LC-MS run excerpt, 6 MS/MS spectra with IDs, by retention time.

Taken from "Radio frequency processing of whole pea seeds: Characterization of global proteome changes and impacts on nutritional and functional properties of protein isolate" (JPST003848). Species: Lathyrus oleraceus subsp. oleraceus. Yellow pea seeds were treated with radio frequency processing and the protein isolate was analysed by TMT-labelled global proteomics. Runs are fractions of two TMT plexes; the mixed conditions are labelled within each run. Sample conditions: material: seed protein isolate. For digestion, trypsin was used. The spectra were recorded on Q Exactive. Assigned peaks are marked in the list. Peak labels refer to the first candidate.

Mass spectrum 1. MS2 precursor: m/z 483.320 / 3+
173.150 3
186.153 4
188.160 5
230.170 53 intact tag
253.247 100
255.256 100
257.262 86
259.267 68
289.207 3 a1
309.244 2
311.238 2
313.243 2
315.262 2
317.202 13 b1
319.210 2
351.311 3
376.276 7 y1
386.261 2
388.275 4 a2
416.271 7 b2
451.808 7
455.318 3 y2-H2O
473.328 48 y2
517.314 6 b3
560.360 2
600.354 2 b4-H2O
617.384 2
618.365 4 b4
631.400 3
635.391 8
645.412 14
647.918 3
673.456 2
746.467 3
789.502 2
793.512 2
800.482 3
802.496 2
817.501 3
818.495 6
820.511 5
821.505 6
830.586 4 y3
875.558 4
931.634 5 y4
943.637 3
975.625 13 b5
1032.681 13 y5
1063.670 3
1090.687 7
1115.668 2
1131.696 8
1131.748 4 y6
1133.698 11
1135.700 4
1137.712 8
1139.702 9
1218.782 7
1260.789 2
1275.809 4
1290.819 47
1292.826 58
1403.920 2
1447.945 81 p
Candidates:
1. (tmt)-SVTTK(tmt)PK(tmt)	90%
Backbone bonds with an ion: 6 of 6

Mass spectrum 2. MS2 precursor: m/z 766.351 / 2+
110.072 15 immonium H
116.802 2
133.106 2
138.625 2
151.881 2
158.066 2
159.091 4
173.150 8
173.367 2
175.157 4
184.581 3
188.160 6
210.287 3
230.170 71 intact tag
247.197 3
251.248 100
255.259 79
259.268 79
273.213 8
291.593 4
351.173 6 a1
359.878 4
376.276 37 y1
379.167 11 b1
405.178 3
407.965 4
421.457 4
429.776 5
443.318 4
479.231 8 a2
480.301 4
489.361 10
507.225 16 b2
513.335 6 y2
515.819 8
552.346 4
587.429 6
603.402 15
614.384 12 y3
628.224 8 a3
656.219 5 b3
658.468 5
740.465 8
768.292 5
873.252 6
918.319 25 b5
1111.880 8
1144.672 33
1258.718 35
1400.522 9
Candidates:
1. [+229.1629]-C[+45.9877]QC[+45.9877]FDTHK[+229.1629]	90%
Likely interfering peptide: (tmt)-K(tmt)AEATANNIWHNLK(tmt) (3+), giving 489.361: y2, 603.402: y3, 658.468: b2, 740.465: y4, 1144.672: b7, 1258.718: b8

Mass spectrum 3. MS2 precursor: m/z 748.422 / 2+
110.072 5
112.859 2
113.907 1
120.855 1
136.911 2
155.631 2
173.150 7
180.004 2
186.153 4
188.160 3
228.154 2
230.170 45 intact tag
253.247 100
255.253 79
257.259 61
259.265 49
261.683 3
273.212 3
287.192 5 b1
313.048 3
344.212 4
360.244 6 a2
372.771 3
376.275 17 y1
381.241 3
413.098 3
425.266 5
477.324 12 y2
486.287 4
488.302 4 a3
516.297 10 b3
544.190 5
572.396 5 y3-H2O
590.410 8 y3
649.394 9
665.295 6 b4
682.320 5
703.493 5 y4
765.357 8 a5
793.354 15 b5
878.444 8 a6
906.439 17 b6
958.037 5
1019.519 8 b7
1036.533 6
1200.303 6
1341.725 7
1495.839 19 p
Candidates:
1. [+229.1629]-GTQC[+45.9877]QLITK[+229.1629]	90%

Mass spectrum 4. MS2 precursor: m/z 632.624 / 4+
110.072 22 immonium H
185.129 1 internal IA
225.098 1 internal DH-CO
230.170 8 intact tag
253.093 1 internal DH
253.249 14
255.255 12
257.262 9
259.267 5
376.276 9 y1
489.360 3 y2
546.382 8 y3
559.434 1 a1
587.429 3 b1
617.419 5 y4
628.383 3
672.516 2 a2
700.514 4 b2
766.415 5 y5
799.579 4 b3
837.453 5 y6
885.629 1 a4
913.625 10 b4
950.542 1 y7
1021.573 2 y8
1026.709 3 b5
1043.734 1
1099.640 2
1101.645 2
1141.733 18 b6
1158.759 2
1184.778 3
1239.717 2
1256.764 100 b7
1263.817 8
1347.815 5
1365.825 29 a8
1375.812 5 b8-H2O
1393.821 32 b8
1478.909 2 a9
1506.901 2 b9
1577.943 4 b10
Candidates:
1. [+229.1629]-K[+229.1629]IVNLDDHIALAC[+45.9877]AGLK[+229.1629]	90%

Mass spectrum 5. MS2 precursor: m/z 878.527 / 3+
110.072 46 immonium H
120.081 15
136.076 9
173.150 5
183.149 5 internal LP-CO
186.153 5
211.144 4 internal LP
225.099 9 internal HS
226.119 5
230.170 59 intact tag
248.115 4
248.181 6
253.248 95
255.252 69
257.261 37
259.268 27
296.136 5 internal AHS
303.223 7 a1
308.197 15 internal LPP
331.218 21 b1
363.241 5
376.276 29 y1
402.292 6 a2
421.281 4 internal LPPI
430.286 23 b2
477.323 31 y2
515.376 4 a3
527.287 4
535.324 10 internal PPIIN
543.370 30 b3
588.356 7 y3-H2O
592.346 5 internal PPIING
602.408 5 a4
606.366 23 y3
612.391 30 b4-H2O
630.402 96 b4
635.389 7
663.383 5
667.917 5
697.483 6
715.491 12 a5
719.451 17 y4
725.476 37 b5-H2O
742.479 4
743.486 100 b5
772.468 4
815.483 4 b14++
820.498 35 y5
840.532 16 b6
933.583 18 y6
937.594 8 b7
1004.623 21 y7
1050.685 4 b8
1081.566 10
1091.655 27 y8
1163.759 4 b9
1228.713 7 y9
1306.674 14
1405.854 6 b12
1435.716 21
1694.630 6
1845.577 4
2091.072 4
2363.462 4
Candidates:
1. (tmt)-TVLSLPPIINGAHSAITLETK(tmt)	99%
Backbone bonds with an ion: 18 of 20

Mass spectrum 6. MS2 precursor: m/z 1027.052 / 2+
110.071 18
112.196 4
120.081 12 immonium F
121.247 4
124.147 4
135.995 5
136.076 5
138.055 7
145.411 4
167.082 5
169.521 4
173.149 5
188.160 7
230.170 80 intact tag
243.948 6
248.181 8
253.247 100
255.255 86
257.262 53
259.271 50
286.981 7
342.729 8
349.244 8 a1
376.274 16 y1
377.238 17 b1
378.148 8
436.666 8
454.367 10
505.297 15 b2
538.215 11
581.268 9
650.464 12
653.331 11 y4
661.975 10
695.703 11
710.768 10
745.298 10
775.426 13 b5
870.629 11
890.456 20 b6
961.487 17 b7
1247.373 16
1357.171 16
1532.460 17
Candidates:
1. [+229.1629]-FQAQADAVNLIC[+45.9877]GAK[+229.1629]	90%